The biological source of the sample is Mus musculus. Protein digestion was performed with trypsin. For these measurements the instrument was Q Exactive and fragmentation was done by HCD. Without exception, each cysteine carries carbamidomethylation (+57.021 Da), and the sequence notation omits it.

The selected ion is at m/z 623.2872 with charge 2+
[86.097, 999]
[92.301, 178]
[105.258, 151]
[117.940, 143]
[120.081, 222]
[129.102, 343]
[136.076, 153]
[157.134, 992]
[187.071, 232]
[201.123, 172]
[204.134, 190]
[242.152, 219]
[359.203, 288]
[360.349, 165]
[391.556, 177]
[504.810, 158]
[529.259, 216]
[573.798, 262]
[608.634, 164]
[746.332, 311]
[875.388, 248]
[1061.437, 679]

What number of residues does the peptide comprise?
Number of residues: 11.

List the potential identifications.
ALGEEEEEPSR - 0.99

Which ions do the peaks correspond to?
y3	359.203
y6	746.332
y7	875.388
y9	1061.437
b3	242.152
a2	157.134
int GE	187.071
imm(L/I)	86.097